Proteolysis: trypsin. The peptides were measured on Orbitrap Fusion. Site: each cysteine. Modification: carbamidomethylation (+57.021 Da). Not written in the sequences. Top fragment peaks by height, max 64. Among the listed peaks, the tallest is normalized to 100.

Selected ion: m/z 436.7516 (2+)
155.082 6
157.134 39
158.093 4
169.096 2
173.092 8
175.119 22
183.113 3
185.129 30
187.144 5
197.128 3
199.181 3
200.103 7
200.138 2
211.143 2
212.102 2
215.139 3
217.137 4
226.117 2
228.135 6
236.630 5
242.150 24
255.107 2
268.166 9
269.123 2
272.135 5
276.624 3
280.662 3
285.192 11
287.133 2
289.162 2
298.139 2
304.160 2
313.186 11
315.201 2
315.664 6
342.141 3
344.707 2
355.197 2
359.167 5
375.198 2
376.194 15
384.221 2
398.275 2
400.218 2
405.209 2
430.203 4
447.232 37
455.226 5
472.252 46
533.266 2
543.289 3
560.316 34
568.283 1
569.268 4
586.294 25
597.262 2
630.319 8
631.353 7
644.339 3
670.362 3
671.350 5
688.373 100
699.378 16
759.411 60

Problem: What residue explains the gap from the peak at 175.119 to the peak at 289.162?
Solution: Spacing 114.043 -> asparagine (N), residue mass 114.043.

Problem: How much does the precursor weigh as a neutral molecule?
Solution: 871.489 Da, from (m/z − 1.00728) × 2.

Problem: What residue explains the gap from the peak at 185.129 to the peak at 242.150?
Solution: The residue matching the gap of 57.021 is glycine (G), residue mass 57.021.

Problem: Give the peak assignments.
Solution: y7 = 688.37 | y8 = 759.41 | a2 = 157.13 | y4 = 447.23 | y5 = 560.32 | b2 = 185.13 | b3 = 242.15 | y1 = 175.12 | y3 = 376.19 | a4 = 285.19 | b4 = 313.19 | y6 = 631.35 | internal AGA = 200.10 | y3-NH3 = 359.17 | y2-NH3 = 272.14 | y7-NH3 = 671.35 | y1-NH3 = 158.09 | y4-NH3 = 430.20 | y5-NH3 = 543.29 | y7-H2O = 670.36 | y5^2+ = 280.66 | y2 = 289.16

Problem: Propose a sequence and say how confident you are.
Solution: {"IAGALASNR": "99%"}
Likely co-fragmented peptide: ATLNPAER (2+, m/z 436.23): b2 = 173.09 | y2 = 304.16 | y3 = 375.20 | b4 = 400.22 | y4 = 472.25 | y5 = 586.29 | y6 = 699.38